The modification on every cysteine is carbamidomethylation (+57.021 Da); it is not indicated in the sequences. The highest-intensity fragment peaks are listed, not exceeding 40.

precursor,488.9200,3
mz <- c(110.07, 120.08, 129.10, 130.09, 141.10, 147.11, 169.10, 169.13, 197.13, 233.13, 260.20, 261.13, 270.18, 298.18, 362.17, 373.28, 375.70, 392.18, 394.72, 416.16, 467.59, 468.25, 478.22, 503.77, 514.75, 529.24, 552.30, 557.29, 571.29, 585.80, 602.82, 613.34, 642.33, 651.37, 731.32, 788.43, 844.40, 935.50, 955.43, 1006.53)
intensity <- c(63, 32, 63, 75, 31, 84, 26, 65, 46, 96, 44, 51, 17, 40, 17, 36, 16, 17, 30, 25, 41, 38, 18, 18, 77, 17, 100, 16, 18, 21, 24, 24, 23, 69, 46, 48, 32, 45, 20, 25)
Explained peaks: 147.11: y(1), 260.20: y(2), 373.28: y(3), 651.37: y(5), 788.43: y(6), 394.72: y(6)++, 935.50: y(7), 468.25: y(7)++, 1006.53: y(8), 503.77: y(8)++, 552.30: y(9)++, 602.82: y(10)++, 261.13: b(2), 362.17: b(3), 129.10: y(1)-H2O, 130.09: y(1)-NH3, 197.13: b(2)-CH4SO, 298.18: b(3)-CH4SO, 613.34: b(6)-CH4SO, 233.13: a(2), 467.59: p-CH4SO+++, 141.10: int. PA-CO, 169.10: int. PA, 392.18: int. YDI, 416.16: int. HYD, 529.24: int. HYDI, 731.32: int. PAFHYD, 110.07: Imm-H, 120.08: Imm-F
Top hit: M[Oxidation]LTPAFHYDILK
Chance of being right: 90%
Formula: C69H105N15O18S; Precursor mass error: -6.9 ppm; Matched intensity: 80%; Source protein: Cytochrome P450 4A11 (CYP4A11, Q02928); Residues: 145-156; Precursor neutral mass: 1463.738 Da; Order taken from the database: M1-L2, Y8-D9

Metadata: Species of origin: Homo sapiens. Proteolysis: trypsin. MS2 fragmentation method: HCD.